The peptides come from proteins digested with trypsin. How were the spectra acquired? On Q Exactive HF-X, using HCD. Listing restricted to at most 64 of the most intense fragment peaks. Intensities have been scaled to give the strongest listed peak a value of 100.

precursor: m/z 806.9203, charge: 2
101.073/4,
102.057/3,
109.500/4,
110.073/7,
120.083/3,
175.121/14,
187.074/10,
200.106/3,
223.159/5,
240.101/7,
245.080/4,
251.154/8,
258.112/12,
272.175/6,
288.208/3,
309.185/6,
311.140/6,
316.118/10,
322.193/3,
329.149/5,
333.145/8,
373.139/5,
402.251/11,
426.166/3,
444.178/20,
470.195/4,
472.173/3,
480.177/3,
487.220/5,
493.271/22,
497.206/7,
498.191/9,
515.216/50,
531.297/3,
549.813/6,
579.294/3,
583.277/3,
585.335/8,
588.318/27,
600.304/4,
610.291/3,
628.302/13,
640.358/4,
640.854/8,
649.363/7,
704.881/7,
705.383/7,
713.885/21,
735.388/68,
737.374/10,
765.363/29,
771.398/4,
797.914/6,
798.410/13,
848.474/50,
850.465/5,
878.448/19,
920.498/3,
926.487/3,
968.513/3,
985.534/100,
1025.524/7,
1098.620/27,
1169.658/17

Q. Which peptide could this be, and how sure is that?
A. ADEQAIHIFGENLR
Conf.: 0.99
Also possible: n/a

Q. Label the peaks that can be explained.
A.
* 985.534 = y(8)
* 735.388 = y(6)
* 515.216 = b(5)
* 848.474 = y(7)
* 765.363 = b(7)
* 1098.620 = y(9)
* 588.318 = y(5)
* 493.271 = y(8)^2
* 713.885 = y(12)^2
* 444.178 = b(4)
* 878.448 = b(8)
* 1169.658 = y(10)
* 175.121 = y(1)
* 798.410 = precursor-NH3^2
* 628.302 = b(6)
* 258.112 = EQ internal
* 402.251 = y(3)
* 187.074 = b(2)
* 316.118 = b(3)
* 498.191 = b(5)-NH3
* 640.854 = y(11)-NH3^2
* 251.154 = IH internal
* 585.335 = y(10)^2
* 705.383 = y(12)-H2O^2+i
* 1025.524 = b(9)
* 497.206 = b(5)-H2O
* 704.881 = y(12)-H2O^2
* 649.363 = y(11)^2
* 110.073 = imm. H
* 240.101 = EQ-H2O internal
* 549.813 = y(9)^2
* 797.914 = precursor-H2O^2
* 311.140 = EQA-H2O internal
* 373.139 = DEQ internal
* 487.220 = a(5)
* 329.149 = EQA internal
* 223.159 = IH-CO internal
* 245.080 = DE internal
* 600.304 = a(6)
* 771.398 = y(13)^2
* 640.358 = y(11)-H2O^2
* 101.073 = imm. Q
* 200.106 = QA internal
* 426.166 = b(4)-H2O
* 968.513 = y(8)-NH3
* 531.297 = y(4)
* 610.291 = b(6)-H2O
* 322.193 = AIH internal
* 102.057 = imm. E
* 288.208 = y(2)
* 120.083 = imm. F

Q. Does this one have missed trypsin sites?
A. None.

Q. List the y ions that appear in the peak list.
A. y1, y2, y3, y4, y5, y6, y7, y8, y9, y10, y11, y12 and y13.

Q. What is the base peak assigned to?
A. The identity of the m/z 985.534 peak is y(8): the last 8 residues (HIFGENLR), charge 1+.